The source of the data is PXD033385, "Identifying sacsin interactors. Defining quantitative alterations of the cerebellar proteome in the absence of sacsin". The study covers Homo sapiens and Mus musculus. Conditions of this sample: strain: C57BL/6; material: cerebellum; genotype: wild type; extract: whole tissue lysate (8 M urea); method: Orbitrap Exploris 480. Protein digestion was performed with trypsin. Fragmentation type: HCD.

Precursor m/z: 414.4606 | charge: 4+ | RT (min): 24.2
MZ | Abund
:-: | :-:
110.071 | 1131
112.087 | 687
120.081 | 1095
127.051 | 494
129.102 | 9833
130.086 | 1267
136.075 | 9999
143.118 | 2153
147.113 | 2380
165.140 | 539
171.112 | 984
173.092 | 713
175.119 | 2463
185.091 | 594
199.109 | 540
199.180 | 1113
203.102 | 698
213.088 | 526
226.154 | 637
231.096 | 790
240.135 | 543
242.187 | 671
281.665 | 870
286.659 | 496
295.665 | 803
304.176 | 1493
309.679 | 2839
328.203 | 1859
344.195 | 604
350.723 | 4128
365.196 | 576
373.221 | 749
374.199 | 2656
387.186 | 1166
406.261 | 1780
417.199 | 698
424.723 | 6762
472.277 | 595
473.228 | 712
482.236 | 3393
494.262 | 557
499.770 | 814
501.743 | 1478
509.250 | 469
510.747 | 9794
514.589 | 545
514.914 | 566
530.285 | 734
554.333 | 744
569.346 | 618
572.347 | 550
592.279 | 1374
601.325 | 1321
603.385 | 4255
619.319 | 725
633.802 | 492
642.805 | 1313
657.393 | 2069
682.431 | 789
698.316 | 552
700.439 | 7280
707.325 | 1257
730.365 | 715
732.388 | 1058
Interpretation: IKETYGDTEAICRR - 99%
Mass error: -0.7 ppm
Cleavages seen: 9 of 13
Observed mass: 1653.813 Da
Fragment annotation: 136.075 -> immonium Y; 510.747 -> y9 2+; 424.723 -> y7 2+; 482.236 -> y8 2+; 309.679 -> y5 2+; 374.199 -> y6 2+; 175.119 -> y1; 501.743 -> y9-H2O 2+; 592.279 -> y10 2+; 601.325 -> y5-NH3; 642.805 -> y11 2+; 707.325 -> y12 2+; 231.096 -> int. ET; 530.285 -> y4-NH3; 730.365 -> y6-NH3; 473.228 -> y8-H2O 2+; 417.199 -> y3-NH3; 203.102 -> int. ET-CO; 112.087 -> immonium R-NH3; 242.187 -> b2; 472.277 -> b4; 365.196 -> y6-H2O 2+; 698.316 -> y12-H2O 2+; 213.088 -> int. ET-H2O; 633.802 -> y11-H2O 2+